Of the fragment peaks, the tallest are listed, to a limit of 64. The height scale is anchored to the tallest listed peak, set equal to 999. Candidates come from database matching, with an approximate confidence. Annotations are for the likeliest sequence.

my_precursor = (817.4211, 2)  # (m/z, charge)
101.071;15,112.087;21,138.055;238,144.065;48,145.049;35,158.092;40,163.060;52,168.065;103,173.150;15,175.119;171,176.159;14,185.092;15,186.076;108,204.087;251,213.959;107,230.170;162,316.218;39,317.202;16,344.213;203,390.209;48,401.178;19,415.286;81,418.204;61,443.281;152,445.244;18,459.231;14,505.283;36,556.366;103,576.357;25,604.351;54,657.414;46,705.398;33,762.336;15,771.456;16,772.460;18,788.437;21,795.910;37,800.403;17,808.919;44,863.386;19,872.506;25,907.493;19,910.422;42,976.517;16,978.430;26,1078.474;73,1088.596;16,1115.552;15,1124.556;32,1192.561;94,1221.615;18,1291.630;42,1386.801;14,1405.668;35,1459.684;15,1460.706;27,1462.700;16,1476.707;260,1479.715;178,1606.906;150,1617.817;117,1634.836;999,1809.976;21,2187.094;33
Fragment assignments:
- 175.119: y1 +R
- 418.204: y3 +NE
- 762.336: y6 +QSE
- 863.386: y7 +T
- 1078.474: y9 +TN
- 344.213: b1 +(tmt)-N
- 443.281: b2 +V
- 556.366: b3 +L
- 657.414: b4 +T
- 771.456: b5 +N
- 872.506: b6 +T
- 158.092: y1-NH3
- 401.178: y3-NH3
- 316.218: a1
- 415.286: a2
- 101.071: immonium Q
- 112.087: immonium R-NH3
- 230.170: cleaved tag
Interpretation: (tmt)-NVLTNTQSENER
Probability: 99%
Modified residues: a TMT 6/10/11-plex tag on the N-terminus
Elemental formula: C63[13C]4H113N20[15N]O26
Monoisotopic mass: 1632.8270 Da
Precursor mass error: +0.4 ppm
Backbone bonds with an ion: 8 of 11
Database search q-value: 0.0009
From protein: Protein bicaudal D homolog 2 (BICD2, Q8TD16)
Location: 130-141
Protein's organism: Homo sapiens
Precursor neutral mass: 1632.828 Da
Residues whose order the peaks leave open: Q7-E9, N10-E11

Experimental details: The biological material was derived from Homo sapiens. Digested with trypsin. The instrument in this experiment was Q Exactive HF-X. Where isotope peaks gave a fragment's charge, it was converted to its singly charged m/z.